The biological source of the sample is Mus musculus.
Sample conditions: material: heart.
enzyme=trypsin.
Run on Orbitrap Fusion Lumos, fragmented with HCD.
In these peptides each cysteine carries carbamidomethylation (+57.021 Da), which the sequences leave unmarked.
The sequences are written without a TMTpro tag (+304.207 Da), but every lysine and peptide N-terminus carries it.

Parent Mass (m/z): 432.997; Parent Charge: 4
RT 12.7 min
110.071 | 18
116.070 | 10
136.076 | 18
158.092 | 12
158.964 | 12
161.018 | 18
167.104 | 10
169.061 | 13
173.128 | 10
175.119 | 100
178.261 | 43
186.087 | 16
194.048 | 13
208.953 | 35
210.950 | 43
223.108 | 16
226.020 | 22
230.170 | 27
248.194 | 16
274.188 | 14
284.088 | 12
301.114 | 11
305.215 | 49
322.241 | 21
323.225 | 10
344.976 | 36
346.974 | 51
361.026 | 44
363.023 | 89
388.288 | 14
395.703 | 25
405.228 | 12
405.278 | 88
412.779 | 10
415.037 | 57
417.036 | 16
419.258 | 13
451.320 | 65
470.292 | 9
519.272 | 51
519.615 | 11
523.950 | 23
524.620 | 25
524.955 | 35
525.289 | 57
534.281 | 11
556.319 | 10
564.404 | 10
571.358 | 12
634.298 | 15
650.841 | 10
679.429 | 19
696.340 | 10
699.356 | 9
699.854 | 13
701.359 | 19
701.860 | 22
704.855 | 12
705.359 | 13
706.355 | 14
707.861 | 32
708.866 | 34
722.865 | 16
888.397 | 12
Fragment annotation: 175.12 [y1], 274.19 [y2], 405.23 [y3], 519.27 [y4], 634.30 [y5], 395.70 [y6 2+], 412.78 [b2 2+], 470.29 [b3 2+], 158.09 [y1-NH3], 888.40 [y7-NH3], 305.22 [intact tag]
Candidate: SKDRDNMVR
Assignment confidence: 99%
PTMs: only the fixed ones
Chemical formula: C59[13C]14H127N19[15N]4O22S
Share of listed intensity explained: 19%
Cleavages seen: 7 of 8
Protein match: Plasma membrane calcium-transporting ATPase 4 (Atp2b4, Q6Q477)
Neutral mass: 1727.959 Da